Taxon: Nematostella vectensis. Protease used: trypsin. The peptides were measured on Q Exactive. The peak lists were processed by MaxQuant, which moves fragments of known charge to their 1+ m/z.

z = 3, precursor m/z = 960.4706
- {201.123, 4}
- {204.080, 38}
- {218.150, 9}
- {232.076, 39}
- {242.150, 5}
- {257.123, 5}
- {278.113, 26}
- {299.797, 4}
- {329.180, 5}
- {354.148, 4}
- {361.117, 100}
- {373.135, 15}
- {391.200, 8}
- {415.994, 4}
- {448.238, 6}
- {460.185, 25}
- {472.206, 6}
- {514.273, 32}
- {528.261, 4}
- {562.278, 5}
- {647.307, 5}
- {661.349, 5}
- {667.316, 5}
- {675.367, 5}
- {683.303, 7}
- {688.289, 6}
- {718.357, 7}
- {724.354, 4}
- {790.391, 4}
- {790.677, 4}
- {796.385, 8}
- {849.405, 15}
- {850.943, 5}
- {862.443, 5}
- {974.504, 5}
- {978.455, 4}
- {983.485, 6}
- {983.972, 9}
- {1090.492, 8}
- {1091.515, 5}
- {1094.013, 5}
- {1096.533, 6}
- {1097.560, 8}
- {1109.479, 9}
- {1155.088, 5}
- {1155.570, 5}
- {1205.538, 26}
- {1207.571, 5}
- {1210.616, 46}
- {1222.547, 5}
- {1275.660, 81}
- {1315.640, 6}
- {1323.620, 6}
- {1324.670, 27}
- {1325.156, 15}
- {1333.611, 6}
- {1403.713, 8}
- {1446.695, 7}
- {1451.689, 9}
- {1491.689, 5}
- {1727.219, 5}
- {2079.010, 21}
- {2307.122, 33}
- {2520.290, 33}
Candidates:
1) C(cam)AEVLDILENYLLKDGQDDINTEAK: 99%
Mods: carbamidomethylation on C1
Molecular formula: C123H199N31O46S
Theoretical neutral mass: 2878.3906 Da
Mass error: -0.2 ppm
Cleavages seen: 16 of 24
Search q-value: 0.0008
Measured neutral mass: 2878.390 Da
Order not shown by the fragments: C1-A2, E9-L12, G16-D18, T22-E23, A24-K25
Identified fragments:
201.12 → y2-NH3
204.08 → a2
218.15 → y2
232.08 → b2
278.11 → int(NY)
329.18 → y3-H2O
361.12 → b3
391.20 → int(NYL)
448.24 → y4
460.19 → b4
472.21 → int(QDDI)
562.28 → y5
667.32 → y12++
675.37 → y6
688.29 → b6
790.39 → y7
983.49 → y17++
1090.49 → y10
1094.01 → b19-H2O++
1205.54 → y11
1207.57 → b21-H2O++
1210.62 → y21++
1315.64 → y23-H2O++
1324.67 → y23++
1333.61 → y12
1446.70 → y13
2079.01 → y18
2307.12 → y20